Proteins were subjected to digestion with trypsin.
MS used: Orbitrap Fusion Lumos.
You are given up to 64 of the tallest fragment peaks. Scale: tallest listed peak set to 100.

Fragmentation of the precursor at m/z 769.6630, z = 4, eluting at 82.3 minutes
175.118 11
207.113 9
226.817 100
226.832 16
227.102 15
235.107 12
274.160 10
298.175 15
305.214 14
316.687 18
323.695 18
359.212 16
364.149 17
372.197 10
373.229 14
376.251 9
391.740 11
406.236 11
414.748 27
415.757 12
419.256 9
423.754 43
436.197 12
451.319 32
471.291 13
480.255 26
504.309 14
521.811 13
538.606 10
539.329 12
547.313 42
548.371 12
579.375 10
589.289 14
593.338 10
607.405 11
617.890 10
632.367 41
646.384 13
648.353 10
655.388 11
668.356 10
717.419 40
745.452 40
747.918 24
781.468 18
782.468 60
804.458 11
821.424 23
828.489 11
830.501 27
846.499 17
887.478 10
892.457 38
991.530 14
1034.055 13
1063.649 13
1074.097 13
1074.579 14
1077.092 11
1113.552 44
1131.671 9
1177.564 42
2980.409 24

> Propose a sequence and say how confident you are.
- (+304.21)-NQVALVSQNVHLFNDTVANNIAYAR | 99%

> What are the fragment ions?
175.118 [y1 +R], 480.255 [y4 +AYA], 593.338 [y5 +I], 821.424 [y7 +NN], 892.457 [y8 +A], 991.530 [y9 +V], 419.256 [b1 +(+304.21)-N], 547.313 [b2 +Q], 646.384 [b3 +V], 717.419 [b4 +A], 830.501 [b5 +L], 747.918 [b11^2], 804.458 [b12^2 +L], 1034.055 [b16-H2O^2], 305.214 [whole tag]
Probably mixed in: (+304.21)-AQQLTLTAPEMTALVGGM(+15.99)R [z=3] - 436.197 [y4], 504.309 [b2], 632.367 [b3], 745.452 [b4], 846.499 [b5], 1131.671 [b8], 1177.564 [y11]